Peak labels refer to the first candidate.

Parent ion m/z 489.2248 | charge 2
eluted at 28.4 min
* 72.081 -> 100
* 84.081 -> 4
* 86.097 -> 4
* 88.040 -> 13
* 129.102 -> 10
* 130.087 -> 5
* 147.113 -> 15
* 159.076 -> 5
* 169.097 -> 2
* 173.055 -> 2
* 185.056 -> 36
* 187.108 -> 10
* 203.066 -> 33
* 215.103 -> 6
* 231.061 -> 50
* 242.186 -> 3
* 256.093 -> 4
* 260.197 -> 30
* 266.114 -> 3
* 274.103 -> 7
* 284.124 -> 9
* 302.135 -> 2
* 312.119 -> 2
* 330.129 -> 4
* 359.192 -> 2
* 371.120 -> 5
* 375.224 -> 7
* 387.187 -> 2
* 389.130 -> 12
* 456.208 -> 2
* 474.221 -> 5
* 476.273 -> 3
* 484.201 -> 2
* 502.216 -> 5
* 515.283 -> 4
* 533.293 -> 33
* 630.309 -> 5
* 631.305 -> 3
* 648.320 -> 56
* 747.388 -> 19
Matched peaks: 72.08 imm(V), 648.32 y6, 231.06 b2, 203.07 a2, 533.29 y5, 260.20 y2, 747.39 y7, 147.11 y1, 88.04 a1, 389.13 int. N[Deamidated]GTD, 187.11 int. DV-CO, 129.10 y1-H2O, 274.10 int. N[Deamidated]GT, 375.22 y3, 215.10 int. DV, 630.31 y6-H2O, 159.08 int. GT, 130.09 y1-NH3, 330.13 b3, 256.09 int. N[Deamidated]GT-H2O, 86.10 imm(L/I), 84.08 imm(K-NH3), 515.28 y5-H2O, 242.19 y2-H2O, 476.27 y4, 302.14 a3, 173.06 int. N[Deamidated]G, 312.12 b3-H2O, 387.19 int. GTDL
Peptide call: DDVN[Deamidated]GTDLK
Posterior probability: 0.99
Mods: deamidation on N4; Formula: C39H64N10O19; Theoretical neutral mass: 976.4349 Da; Share of listed intensity explained: 86%; Bond coverage: 7 of 8; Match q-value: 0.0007; Neutral mass: 976.435 Da; Residues the ladder does not order: none

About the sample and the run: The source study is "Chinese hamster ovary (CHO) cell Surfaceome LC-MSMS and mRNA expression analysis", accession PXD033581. Taxon: Cricetulus griseus. Recorded for this sample: strain: CHO cells; material: cells; extract: cell surface capture N-glycopeptides (biotin hydrazide, streptavidin, PNGaseF release). Proteins were digested with trypsin. Spectra from Q Exactive HF-X.